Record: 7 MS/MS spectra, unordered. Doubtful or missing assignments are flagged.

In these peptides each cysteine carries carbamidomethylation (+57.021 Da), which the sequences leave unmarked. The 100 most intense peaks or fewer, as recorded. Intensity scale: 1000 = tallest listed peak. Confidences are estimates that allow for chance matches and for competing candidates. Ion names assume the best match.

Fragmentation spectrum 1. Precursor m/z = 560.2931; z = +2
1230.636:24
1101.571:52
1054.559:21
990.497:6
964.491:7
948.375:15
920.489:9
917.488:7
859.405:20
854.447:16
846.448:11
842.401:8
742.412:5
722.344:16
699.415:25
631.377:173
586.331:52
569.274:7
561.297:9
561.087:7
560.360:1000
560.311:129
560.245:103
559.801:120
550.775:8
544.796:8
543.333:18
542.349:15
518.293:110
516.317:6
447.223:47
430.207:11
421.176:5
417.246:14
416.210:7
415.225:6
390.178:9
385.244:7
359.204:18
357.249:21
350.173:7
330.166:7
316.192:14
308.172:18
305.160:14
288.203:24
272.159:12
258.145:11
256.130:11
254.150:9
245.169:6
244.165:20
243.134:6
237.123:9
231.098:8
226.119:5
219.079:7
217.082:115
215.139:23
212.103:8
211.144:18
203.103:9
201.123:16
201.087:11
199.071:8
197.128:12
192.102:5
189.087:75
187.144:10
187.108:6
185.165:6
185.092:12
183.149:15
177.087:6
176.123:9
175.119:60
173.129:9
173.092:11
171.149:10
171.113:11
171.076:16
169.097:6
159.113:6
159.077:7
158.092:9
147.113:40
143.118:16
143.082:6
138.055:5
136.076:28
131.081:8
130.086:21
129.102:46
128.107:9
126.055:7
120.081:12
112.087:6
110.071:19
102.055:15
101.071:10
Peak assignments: imm(R-NH3) 112.087, y1-NH3 158.092, y1 175.119, y1 isotope 176.123, b2-H2O 185.092, b2 203.103, b3-H2O 256.130, y3 359.204, b4 421.176, y6 586.331, y7 699.415, y8 846.448, y9 917.488
Ranked matches:
1. TTAM[Oxidation]LGAVPSR (moderate, 80%)
Measured neutral mass: 1118.572 Da

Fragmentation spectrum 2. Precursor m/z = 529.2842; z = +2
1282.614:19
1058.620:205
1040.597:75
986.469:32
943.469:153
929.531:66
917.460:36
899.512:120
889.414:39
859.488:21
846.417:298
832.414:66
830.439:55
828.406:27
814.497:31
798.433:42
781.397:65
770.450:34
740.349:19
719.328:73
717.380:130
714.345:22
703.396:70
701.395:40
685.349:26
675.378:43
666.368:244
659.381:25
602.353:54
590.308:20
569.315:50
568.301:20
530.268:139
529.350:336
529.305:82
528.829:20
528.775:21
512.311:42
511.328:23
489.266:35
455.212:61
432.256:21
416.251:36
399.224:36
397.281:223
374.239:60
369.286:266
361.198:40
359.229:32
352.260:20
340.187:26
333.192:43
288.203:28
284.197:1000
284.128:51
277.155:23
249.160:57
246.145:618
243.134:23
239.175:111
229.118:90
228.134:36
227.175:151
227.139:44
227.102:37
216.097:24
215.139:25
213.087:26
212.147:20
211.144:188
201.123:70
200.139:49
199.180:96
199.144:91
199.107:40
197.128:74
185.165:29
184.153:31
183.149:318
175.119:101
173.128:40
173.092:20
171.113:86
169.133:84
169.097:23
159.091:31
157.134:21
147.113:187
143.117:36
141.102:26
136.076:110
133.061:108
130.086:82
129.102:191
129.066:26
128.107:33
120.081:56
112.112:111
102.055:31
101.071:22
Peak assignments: imm(E) 102.055, y1-H2O 129.102, y1-NH3 130.086, y1 147.113, a2 183.149, a2 isotope 184.153, b2 211.144, b2 isotope 212.147, b3 340.187, y5 489.266, b5 568.301, y7 717.380, b7 740.349, y8-H2O 828.406, y8 846.417, y9 943.469
Ranked matches:
1. LPEVEGDIGK via the M+1 peak (very high, 98%)
Elemental formula: C46H77N11O17 | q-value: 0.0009 | Measured neutral mass: 1056.554 Da (M+1 peak)

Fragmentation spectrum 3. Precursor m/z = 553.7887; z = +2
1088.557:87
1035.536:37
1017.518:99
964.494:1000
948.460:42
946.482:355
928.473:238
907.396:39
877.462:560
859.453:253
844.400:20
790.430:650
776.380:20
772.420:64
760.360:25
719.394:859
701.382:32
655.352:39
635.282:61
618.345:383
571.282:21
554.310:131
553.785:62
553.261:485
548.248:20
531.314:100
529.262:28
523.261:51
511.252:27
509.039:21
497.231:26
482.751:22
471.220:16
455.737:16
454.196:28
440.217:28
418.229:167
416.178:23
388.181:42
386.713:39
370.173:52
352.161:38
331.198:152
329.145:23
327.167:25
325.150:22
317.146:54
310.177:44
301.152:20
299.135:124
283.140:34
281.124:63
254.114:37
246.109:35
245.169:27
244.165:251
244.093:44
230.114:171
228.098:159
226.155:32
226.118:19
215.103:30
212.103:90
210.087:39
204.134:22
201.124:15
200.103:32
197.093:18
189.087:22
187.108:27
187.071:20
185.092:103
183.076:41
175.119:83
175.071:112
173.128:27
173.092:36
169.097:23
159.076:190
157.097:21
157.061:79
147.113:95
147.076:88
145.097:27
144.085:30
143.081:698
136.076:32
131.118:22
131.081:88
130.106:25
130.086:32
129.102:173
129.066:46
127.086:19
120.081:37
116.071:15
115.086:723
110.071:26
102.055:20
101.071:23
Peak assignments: a2 115.086, y1-H2O 129.102, y1-NH3 130.086, y1-H2O isotope 130.106, internal AS-CO 131.081, b2 143.081, b2 isotope 144.085, internal AT-CO 145.097, internal SS-CO 147.076, y1 147.113, internal SS-H2O 157.061, internal SP-CO 157.097, internal AS 159.076, internal AT 173.092, internal SL-CO 173.128, internal SS 175.071, internal SP 185.092, internal TS 189.087, internal SL 201.124, b3-H2O 212.103, y2-H2O 226.155, internal ASS-H2O 228.098, b3 230.114, y2 244.165, y2 isotope 245.169, internal ASS 246.109, b4-H2O 299.135, b4 317.146, y3 331.198, b5-H2O 370.173, y8-H2O++ 386.713, b5 388.181, y4 418.229, b6-H2O 471.220, y10++ 482.751, y5 531.314, prec++ 553.785, y6 618.345, y7-H2O 701.382, y7 719.394, y8-H2O 772.420, b9 776.380, y8 790.430, y9-H2O 859.453, y9 877.462, y10-H2O 946.482, y10 964.494, y11-H2O 1017.518, y11 1035.536
Ranked matches:
1. AASSATSLSSPK (very high, 99%)
Elemental formula: C45H79N13O19 | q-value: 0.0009 | Measured neutral mass: 1105.563 Da

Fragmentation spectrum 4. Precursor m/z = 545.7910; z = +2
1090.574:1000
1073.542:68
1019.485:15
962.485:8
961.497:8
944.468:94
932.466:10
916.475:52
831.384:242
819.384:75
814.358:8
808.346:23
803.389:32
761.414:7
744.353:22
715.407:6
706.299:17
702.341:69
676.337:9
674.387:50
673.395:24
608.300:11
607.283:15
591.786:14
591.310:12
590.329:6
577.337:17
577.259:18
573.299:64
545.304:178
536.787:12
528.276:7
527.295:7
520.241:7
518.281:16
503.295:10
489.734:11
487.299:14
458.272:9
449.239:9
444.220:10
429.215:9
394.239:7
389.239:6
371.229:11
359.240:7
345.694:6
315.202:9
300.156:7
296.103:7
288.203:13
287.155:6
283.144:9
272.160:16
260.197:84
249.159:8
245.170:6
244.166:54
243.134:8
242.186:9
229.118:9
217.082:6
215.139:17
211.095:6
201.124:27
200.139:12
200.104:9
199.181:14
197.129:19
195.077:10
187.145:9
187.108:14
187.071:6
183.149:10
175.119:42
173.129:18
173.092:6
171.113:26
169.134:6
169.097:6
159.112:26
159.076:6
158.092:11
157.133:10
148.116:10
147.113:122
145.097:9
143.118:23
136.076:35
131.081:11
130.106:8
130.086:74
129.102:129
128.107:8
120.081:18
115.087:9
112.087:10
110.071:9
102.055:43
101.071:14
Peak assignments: imm(E) 102.055, imm(R-NH3) 112.087, y1-H2O 129.102, y1-NH3 130.086, y1-H2O isotope 130.106, y1 147.113, y1 isotope 148.116, y2-H2O 242.186, y2 260.197, b5++ 287.155, y3-H2O 371.229, y3 389.239, b4 458.272, y4 518.281, prec-H2O++ 536.787, a5 545.304, b5 573.299, b6 702.341, a7 803.389, b7-NH3 814.358, b7 831.384, a8 916.475, b8 944.468, prec 1090.574
Ranked matches:
1. RTSLDEELK (moderate, 75%)
Measured neutral mass: 1089.567 Da

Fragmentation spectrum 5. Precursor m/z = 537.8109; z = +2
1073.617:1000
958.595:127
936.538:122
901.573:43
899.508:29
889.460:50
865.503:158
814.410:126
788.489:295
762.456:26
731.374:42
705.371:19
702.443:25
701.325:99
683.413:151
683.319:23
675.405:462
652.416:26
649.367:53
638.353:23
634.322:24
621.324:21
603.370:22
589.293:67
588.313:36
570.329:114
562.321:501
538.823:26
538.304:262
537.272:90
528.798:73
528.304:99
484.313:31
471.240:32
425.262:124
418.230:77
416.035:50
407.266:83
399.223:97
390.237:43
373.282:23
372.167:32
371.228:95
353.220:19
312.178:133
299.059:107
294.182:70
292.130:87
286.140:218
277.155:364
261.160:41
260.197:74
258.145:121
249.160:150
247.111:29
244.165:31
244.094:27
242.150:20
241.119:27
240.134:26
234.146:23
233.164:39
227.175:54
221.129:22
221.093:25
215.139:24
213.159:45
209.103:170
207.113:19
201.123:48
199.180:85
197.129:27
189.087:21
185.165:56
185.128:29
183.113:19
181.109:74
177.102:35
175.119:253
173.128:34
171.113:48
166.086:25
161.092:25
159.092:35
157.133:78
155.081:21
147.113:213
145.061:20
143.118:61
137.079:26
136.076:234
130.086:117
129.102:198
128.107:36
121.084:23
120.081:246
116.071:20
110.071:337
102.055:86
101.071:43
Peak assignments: imm(E) 102.055, imm(H) 110.071, y1-H2O 129.102, y1-NH3 130.086, imm(Y) 136.076, imm(Y) isotope 137.079, y1 147.113, a2 181.109, b2 209.103, y2 260.197, b3 372.167, y3 373.282, b4 471.240, y4-H2O 484.313, y5 603.370, b6-H2O 683.319, b6 701.325, y6 702.443, b7 814.410, y7 865.503, y8 936.538
Ranked matches:
1. HAYVTELLK via the M+1 peak (high, 90%)
Elemental formula: C50H80N12O14 | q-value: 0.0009 | Measured neutral mass: 1073.607 Da (M+1 peak)

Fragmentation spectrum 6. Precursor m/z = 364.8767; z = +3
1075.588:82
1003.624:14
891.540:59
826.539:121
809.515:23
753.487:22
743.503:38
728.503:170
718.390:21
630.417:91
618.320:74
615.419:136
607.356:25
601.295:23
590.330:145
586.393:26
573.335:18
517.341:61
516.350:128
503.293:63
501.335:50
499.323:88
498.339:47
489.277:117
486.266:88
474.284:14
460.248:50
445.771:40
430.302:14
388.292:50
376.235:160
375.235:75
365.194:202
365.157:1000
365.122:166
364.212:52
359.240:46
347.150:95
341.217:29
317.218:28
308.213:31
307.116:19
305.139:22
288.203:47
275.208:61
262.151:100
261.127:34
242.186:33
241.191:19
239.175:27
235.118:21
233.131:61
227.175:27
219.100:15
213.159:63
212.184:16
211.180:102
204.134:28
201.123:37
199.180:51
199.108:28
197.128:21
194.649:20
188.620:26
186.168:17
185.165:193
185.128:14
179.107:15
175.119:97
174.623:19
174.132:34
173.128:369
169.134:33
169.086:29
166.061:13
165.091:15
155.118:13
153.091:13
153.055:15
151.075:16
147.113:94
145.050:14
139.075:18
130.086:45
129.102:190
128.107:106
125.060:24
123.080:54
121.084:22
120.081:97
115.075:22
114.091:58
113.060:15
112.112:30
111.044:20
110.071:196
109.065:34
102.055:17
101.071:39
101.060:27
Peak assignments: imm(Q) 101.071, imm(H) 110.071, y1 175.119, b3++ 188.620, a2 211.180, a2 isotope 212.184, b2 239.175, y2 262.151, y3 375.235, b3 376.235, y4-NH3 486.266, y4 503.293, b5 590.330, y5-NH3 601.295, y5 618.320, b6 718.390
Ranked matches:
1. [Delta:H(2)C(2)]-VLHVDQLSR (high, 85%)
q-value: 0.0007 | Measured neutral mass: 1091.608 Da

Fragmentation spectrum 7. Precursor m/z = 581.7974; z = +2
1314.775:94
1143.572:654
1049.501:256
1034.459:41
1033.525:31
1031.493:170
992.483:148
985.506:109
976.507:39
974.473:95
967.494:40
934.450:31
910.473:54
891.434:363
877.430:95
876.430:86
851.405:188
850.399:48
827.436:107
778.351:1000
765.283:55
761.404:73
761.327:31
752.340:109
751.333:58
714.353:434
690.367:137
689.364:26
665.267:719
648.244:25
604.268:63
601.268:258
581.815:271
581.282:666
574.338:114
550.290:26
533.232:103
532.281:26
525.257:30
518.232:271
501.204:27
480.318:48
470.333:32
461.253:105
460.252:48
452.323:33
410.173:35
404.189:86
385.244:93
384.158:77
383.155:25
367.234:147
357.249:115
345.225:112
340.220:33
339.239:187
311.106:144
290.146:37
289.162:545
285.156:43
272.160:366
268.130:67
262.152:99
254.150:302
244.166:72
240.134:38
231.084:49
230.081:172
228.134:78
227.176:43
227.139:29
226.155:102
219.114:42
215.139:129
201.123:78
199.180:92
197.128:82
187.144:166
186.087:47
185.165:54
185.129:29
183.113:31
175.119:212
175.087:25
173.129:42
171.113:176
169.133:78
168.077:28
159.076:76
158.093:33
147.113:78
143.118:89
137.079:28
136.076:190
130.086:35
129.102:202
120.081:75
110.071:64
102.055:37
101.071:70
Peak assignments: a2 143.118, y1-NH3 158.093, internal GT 159.076, b2 171.113, y1 175.119, internal TL-CO 187.144, internal TL-H2O 197.128, internal LL-CO 199.180, internal TL 215.139, internal LL 227.176, a3 244.166, b3-H2O 254.150, b3 272.160, y2 289.162, a4 357.249, b4-H2O 367.234, b4 385.244, y3 404.189, b5-H2O 480.318, y4-NH3 501.204, y4 518.232, y9++ 525.257, y5-CH4SO 601.268, y5-NH3 648.244, y5 665.267, y6-CH4SO 714.353, y6-NH3 761.327, y6 778.351, y7-CH4SO 827.436, y7 891.434, y8-H2O 974.473, y9-CH4SO 985.506, y8 992.483, y9-H2O 1031.493, y9 1049.501
Ranked matches:
1. LGTLLM[Oxidation]NN[Deamidated]NR (moderate, 75%)
2. LGTLLM[Oxidation]NNN[Deamidated]R (very low, 25%)
Same sequence; the site is what is uncertain.
Measured neutral mass: 1161.580 Da

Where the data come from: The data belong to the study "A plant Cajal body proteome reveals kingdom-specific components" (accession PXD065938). In terms of species, the sample is from Nicotiana benthamiana. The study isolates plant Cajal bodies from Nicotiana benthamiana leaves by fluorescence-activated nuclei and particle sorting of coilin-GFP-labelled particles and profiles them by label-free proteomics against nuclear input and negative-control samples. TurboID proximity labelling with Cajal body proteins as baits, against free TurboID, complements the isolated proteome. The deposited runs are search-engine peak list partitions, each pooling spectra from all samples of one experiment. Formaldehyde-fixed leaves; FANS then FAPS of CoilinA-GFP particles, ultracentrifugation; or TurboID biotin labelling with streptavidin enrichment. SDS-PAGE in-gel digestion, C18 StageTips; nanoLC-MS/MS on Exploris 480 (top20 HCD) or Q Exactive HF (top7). Digestion of the proteins employed trypsin. Processing: isotope clusters collapsed and converted to charge 1; other peaks left as measured.